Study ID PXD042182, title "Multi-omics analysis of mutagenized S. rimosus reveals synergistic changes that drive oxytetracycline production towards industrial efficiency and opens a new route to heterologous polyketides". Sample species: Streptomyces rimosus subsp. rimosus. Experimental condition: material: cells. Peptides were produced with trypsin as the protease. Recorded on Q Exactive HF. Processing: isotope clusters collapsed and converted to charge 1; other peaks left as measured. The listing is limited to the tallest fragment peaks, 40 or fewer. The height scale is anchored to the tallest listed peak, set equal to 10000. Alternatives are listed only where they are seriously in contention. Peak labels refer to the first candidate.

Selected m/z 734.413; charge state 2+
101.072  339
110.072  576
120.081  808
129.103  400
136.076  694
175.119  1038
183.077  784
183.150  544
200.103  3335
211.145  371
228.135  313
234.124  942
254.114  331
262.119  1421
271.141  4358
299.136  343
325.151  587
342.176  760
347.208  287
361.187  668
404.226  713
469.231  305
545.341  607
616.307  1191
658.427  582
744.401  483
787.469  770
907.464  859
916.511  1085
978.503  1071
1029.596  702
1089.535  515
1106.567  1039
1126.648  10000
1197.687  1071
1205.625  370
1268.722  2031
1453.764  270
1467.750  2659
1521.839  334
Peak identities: 175.119: y1 | 545.341: y5 | 658.427: y6 | 787.469: y7 | 916.511: y8 | 1029.596: y9 | 1126.648: y10 | 1197.687: y11 | 1268.722: y12 | 200.103: b2 | 271.141: b3 | 342.176: b4 | 183.077: b2-NH3 | 254.114: b3-NH3 | 325.151: b4-NH3 | 183.150: int. PL-CO | 211.145: int. PL | 469.231: int. PLEE | 101.072: Q immonium
Peptide call: AQAAPLEELGITVR - 99%
Formula: C64H110N18O21
Theoretical neutral mass: 1466.8093 Da
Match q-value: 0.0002
From protein: UDP-N-acetylmuramoylalanine--D-glutamate ligase (murD, A0ABY3Z8A0)
Protein positions: 47-60
Measured neutral mass: 1466.811 Da